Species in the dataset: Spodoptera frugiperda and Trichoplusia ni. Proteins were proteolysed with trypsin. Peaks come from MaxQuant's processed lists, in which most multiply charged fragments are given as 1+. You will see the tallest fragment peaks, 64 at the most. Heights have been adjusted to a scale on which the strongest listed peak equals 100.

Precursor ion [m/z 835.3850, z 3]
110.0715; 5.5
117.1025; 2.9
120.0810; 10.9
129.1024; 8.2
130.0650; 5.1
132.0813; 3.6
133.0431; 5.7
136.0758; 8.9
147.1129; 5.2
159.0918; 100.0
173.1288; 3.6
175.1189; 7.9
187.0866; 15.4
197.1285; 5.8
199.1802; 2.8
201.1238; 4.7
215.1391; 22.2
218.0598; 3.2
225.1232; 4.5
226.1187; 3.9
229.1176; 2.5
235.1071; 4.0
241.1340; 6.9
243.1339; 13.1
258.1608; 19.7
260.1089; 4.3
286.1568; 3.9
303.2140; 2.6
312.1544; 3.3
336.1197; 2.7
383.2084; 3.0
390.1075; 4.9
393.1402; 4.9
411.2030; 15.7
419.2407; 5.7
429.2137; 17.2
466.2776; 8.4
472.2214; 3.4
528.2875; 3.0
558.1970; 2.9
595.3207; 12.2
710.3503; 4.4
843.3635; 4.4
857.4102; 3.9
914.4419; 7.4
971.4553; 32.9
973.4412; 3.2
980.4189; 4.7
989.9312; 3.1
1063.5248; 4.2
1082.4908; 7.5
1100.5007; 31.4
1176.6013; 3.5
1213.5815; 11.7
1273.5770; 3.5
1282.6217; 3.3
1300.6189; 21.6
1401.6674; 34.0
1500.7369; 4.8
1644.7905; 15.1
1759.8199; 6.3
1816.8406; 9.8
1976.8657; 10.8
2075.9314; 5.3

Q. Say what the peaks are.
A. 147.1129 y1, 303.2140 y2, 466.2776 y3, 595.3207 y4, 710.3503 y5, 857.4102 y6, 914.4419 y7, 971.4553 y8, 1100.5007 y9, 1213.5815 y10, 1300.6189 y11, 1401.6674 y12, 1500.7369 y13, 1644.7905 y15, 1759.8199 y16, 1816.8406 y17, 1976.8657 y18, 2075.9314 y19, 243.1339 b2, 429.2137 b3, 528.2875 b4, 129.1024 y1-H2O, 1082.4908 y9-H2O, 980.4189 y18-NH3++, 225.1232 b2-H2O, 411.2030 b3-H2O, 215.1391 a2, 173.1288 internal VT-CO, 201.1238 internal VT, 218.0598 internal C[+57.0215]G, 258.1608 internal WV-CO, 260.1089 internal VC[+57.0215], 286.1568 internal WV, 390.1075 internal C[+57.0215]GN[+0.9840]G, 120.0810 F immonium, 133.0431 C(cam) immonium, 136.0758 Y immonium, 159.0918 W immonium

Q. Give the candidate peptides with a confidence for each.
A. ELWVC[+57.0215]GN[+0.9840]GSVTSIEGGFDEYRK
Probability correct: 98%

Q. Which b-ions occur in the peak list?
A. b2, b3 and b4.

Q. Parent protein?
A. ATP-binding cassette sub-family F member 3 (LOC118267339, A0A9R0D1U9, Spodoptera frugiperda), residues 673 to 694.

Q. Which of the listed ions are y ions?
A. y1, y2, y3, y4, y5, y6, y7, y8, y9, y10, y11, y12, y13, y15, y16, y17, y18 and y19.

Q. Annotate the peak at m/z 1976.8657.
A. m/z 1976.8657, ion y18, the last 18 residues (CGNGSVTSIEGGFDEYRK), charge 1+.